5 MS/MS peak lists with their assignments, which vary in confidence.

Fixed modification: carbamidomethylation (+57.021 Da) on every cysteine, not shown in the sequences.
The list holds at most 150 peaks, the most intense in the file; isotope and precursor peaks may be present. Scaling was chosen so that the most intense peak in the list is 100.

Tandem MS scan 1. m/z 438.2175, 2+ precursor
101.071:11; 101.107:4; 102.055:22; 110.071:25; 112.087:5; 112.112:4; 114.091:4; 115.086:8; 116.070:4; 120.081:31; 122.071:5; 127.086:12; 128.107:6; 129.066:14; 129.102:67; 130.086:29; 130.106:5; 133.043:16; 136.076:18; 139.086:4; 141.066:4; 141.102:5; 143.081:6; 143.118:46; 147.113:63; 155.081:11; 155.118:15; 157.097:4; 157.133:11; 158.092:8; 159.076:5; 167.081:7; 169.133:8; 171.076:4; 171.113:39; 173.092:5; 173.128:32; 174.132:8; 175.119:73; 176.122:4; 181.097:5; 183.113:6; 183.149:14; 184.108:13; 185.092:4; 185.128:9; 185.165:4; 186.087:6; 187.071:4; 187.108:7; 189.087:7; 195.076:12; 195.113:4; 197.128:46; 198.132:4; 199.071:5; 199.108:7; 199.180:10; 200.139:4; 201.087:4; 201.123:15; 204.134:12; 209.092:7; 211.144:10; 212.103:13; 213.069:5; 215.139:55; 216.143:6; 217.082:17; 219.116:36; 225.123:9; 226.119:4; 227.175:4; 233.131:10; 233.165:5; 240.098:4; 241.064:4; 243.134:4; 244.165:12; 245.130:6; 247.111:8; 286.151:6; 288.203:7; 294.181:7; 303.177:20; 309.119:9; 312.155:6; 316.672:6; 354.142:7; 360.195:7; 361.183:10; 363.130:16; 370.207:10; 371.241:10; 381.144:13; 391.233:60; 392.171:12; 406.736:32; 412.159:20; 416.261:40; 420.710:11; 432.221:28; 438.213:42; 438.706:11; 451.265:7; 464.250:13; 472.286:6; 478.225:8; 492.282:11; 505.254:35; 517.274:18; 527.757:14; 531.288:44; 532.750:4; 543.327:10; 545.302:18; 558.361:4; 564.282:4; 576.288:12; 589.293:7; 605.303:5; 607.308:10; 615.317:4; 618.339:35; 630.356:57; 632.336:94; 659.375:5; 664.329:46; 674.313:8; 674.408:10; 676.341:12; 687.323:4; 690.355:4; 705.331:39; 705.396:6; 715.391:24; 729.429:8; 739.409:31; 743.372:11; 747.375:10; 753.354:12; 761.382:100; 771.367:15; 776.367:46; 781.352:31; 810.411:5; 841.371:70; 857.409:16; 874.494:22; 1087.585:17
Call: NPGDTPFK
Probability: 99%
Other contenders: none
PTMs: none
Precursor error: +2.2 ppm
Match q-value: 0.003
Marked peaks: immonium K 101.107, immonium F 120.081, y1-H2O 129.102, y1-NH3 130.086, y1-H2O iso1 130.106, y1 147.113, a2 184.108, b2-NH3 195.076, b2 212.103, y2 294.181, y3 391.233, p²⁺ 438.213, y4 492.282, y5-H2O 589.293, y5 607.308, y6 664.329, y7-H2O 743.372, y7 761.382

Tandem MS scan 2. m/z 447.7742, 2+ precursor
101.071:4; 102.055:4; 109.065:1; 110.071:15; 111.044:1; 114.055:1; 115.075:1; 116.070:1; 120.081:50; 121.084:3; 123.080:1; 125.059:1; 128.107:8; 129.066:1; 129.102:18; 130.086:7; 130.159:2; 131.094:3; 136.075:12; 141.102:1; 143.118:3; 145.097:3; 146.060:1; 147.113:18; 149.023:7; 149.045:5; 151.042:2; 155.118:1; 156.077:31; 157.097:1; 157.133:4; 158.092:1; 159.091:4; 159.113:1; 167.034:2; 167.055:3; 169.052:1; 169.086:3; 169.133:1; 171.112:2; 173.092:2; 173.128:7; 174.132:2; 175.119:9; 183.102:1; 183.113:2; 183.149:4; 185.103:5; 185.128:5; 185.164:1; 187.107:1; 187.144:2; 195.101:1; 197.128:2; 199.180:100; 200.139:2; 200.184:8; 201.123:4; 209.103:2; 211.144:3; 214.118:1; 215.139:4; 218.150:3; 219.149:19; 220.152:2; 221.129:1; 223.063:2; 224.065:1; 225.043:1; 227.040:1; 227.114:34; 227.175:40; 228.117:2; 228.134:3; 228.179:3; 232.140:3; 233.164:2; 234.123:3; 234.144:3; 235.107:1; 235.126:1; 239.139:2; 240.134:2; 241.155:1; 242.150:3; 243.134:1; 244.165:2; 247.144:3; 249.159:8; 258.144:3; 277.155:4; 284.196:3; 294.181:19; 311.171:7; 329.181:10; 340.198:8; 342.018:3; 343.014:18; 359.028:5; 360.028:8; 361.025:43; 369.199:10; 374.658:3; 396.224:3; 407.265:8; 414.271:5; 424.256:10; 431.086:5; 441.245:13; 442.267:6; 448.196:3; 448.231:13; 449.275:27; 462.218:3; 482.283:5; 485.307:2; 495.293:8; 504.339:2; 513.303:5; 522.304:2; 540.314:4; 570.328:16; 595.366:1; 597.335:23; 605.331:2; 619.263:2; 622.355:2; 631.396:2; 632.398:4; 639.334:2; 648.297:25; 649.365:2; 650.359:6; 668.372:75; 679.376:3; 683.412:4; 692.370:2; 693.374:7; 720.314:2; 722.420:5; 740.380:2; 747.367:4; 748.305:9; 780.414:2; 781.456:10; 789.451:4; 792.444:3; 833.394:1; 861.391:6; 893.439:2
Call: unknown

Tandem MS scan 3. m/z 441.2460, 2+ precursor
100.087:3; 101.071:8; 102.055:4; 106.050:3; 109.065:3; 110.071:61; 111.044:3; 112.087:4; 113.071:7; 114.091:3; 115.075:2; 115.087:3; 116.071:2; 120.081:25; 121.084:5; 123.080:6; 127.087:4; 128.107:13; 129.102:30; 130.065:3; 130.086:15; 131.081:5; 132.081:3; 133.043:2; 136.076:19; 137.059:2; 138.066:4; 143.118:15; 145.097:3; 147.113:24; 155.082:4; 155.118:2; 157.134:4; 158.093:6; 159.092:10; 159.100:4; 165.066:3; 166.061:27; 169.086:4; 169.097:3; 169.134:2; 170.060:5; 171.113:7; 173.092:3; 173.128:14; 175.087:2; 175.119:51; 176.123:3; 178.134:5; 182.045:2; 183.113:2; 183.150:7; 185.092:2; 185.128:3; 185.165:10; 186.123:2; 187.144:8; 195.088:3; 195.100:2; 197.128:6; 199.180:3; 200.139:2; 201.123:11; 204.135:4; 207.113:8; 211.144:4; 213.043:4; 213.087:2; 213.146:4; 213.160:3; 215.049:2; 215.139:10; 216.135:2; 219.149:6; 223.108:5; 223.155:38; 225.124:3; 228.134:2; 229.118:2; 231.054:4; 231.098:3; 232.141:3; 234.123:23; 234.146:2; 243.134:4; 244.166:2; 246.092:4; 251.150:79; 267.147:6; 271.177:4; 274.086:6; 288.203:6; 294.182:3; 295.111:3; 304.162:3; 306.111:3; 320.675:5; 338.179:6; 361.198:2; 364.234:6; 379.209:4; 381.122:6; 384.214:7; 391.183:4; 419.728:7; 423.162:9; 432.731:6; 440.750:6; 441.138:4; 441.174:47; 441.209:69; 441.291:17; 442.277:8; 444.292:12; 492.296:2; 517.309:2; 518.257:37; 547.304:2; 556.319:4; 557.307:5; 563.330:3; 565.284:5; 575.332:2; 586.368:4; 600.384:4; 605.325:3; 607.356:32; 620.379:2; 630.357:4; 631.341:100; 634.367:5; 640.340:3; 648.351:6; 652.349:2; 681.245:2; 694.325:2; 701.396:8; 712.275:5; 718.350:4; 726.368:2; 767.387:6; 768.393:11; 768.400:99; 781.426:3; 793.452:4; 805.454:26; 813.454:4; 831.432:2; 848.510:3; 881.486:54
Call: LHIDLDR
Probability: 35%
Other contenders: none
Marked peaks: immonium H 110.071, immonium R-NH3 112.087, y1-NH3 158.093, y1 175.119, y1 iso1 176.123, internal ID-CO 201.123, a2 223.155, internal ID 229.118, b2 251.150, b3 364.234, p-NH3²⁺ 432.731, y4 518.257, y5 631.341, y6 768.400, p 881.486

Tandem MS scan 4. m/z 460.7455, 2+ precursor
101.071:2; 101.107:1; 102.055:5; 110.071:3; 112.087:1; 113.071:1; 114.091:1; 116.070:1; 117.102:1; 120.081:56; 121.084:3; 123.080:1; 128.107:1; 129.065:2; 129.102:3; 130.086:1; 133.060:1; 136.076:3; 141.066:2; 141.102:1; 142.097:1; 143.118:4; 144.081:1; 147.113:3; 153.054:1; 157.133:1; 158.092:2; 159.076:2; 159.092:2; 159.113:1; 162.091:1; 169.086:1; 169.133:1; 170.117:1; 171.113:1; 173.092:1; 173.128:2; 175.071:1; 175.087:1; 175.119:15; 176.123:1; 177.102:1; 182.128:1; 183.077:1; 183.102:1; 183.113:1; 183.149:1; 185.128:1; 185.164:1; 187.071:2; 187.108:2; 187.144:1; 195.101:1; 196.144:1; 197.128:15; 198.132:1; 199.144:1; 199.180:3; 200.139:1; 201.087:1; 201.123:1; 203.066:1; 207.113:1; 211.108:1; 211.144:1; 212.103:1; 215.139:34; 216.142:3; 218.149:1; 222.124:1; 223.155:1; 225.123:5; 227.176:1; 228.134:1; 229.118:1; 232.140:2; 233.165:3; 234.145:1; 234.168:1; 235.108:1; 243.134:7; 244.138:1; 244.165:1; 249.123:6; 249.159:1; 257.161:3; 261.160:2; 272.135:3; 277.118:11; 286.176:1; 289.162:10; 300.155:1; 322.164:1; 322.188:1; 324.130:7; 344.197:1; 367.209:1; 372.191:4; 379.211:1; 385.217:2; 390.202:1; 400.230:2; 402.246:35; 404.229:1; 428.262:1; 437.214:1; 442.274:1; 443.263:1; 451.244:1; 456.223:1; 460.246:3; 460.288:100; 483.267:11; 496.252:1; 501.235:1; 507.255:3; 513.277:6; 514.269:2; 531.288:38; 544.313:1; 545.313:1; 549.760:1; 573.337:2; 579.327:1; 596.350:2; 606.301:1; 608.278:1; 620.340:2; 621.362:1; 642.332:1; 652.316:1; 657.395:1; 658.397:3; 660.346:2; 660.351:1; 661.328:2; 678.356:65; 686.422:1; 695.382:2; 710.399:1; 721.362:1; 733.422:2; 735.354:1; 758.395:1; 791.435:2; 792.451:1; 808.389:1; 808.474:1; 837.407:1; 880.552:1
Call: ELFELNR
Probability: 95%
Other contenders: none
PTMs: none
Precursor error: +0.1 ppm
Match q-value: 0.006
Marked peaks: a1 102.055, immonium R-NH3 112.087, immonium F 120.081, immonium F iso1 121.084, y1-NH3 158.092, y1 175.119, y1 iso1 176.123, internal LN-CO 200.139, a2 215.139, a2 iso1 216.142, b2-H2O 225.123, internal LN 228.134, internal LF-CO 233.165, b2 243.134, b2 iso1 244.138, internal FE-CO 249.123, internal LF 261.160, y2-NH3 272.135, internal FE 277.118, y2 289.162, b3-H2O 372.191, y3-NH3 385.217, b3 390.202, y3 402.246, b4-H2O 501.235, y4-H2O 513.277, y4 531.288, y5-H2O 660.346, y5-NH3 661.328, y5 678.356, y6 791.435

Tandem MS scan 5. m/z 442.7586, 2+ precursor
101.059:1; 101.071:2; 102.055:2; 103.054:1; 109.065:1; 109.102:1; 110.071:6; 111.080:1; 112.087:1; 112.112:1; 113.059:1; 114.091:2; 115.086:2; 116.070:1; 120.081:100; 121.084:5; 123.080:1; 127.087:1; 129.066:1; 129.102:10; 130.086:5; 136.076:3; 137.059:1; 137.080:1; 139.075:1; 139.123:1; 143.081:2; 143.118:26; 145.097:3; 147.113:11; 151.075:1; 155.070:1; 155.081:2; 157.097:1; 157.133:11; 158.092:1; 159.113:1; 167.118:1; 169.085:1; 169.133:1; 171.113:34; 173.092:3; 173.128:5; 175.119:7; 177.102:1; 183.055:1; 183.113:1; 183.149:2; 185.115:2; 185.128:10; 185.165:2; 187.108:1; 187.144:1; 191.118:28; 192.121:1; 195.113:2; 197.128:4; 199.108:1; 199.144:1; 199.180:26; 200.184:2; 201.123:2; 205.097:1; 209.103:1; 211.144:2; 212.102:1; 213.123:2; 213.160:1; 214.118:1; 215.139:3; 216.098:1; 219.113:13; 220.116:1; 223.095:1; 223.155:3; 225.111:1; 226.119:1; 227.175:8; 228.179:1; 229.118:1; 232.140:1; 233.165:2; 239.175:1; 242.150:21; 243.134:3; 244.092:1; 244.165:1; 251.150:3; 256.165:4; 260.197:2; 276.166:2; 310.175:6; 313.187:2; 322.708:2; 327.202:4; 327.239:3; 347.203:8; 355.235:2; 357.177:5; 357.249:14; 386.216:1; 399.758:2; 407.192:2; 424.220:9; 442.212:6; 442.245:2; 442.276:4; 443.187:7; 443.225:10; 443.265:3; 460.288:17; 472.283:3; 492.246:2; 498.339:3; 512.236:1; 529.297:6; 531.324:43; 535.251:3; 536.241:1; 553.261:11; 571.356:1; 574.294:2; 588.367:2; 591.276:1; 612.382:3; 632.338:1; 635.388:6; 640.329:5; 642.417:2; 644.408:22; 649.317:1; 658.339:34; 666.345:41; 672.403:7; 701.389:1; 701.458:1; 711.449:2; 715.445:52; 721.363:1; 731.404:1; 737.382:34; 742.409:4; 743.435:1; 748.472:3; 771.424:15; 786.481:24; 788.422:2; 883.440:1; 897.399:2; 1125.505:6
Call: LLEGDPLK
Probability: 98%
Other contenders: none
PTMs: none
Precursor error: +1.3 ppm
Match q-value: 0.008
Marked peaks: immonium E 102.055, y1-H2O 129.102, y1-NH3 130.086, y1 147.113, a2 199.180, a2 iso1 200.184, b2 227.175, b2 iso1 228.179, y2 260.197, y3 357.249, y7²⁺ 386.216, y5 529.297, y6-H2O 640.329, y6 658.339, y7 771.424

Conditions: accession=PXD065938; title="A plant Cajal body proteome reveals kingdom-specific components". Origin (species): Nicotiana benthamiana. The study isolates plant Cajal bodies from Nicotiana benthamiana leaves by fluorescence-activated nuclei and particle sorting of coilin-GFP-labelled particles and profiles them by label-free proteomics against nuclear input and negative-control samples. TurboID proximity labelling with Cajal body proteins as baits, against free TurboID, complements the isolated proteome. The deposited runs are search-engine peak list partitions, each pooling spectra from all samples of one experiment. The peptides result from digestion with trypsin. Processing: isotope clusters collapsed and converted to charge 1; other peaks left as measured.